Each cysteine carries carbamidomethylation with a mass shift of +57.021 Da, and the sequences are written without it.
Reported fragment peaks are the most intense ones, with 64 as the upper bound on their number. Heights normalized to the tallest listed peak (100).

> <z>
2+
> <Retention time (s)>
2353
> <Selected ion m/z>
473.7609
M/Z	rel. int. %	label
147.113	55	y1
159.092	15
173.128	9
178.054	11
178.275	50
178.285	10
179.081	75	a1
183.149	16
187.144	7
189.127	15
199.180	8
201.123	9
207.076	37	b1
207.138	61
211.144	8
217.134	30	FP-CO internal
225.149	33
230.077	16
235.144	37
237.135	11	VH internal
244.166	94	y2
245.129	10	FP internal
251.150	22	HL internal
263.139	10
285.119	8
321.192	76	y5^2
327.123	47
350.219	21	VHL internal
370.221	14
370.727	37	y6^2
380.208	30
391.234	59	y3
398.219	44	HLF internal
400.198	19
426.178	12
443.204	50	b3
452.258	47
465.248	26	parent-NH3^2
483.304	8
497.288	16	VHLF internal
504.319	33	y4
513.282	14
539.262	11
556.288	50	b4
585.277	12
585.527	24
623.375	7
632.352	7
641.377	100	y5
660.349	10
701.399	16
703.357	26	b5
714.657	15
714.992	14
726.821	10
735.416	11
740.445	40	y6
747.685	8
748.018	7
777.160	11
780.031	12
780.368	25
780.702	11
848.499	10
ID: (carb)-YVHLFPK
Confidence: 90%
Mods: carbamylation on the N-terminus; Formula: C47H67N11O10; Calculated monoisotopic mass: 945.5072 Da; Precursor error: +0.0 ppm; Matched intensity: 55%; Backbone bonds with an ion: 6 of 6; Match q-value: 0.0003

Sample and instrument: Organisms in this study: Homo sapiens and Mus musculus. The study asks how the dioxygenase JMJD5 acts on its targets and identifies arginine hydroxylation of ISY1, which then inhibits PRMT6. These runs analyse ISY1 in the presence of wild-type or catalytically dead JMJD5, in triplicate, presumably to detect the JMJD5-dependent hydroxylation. Sample details: genotype: JMJD5 catalytically dead mutant. Digestion protease: trypsin. The fragmentation method was HCD, and the measurements were made on Orbitrap Fusion Lumos.